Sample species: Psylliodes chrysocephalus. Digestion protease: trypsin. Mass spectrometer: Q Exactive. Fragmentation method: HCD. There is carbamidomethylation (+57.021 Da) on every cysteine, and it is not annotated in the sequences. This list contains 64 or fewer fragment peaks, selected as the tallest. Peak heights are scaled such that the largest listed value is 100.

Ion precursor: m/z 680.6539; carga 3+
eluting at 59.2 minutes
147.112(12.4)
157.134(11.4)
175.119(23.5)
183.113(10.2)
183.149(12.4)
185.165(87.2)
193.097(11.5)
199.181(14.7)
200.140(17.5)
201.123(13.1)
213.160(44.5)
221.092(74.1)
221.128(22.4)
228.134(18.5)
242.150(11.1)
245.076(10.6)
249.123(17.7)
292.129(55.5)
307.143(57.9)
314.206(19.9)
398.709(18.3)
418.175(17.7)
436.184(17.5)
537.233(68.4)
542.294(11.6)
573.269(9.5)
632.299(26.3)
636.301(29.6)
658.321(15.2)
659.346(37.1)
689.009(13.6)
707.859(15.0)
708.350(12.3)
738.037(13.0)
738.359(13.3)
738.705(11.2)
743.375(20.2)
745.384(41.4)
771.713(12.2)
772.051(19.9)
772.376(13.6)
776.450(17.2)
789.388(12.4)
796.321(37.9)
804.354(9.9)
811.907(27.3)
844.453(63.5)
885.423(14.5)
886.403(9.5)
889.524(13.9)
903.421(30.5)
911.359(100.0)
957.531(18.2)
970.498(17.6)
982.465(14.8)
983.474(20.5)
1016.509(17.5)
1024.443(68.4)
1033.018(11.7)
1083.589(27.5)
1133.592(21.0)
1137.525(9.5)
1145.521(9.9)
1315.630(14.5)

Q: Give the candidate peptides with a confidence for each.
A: LVTMSEQNLLDCVTECK
Estimated confidence: confident

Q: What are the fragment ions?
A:
147.112 y1
183.113 internal VT-H2O
185.165 a2
200.140 internal NL-CO
201.123 internal VT
213.160 b2
228.134 internal NL
307.143 y2
314.206 b3
418.175 y3-H2O
436.184 y3
537.233 y4
636.301 y5
789.388 b7
886.403 b8-NH3
903.421 b8
911.359 y7
1016.509 b9
1024.443 y8
1137.525 y9
Further peaks fit a co-eluting peptide: YGALTFVDEVHAVGLYGEHGAGIGER/4 at m/z 680.09, with y1 175.119, b2 221.092, b3 292.129, y7 659.346, y10 982.465, y13 1315.630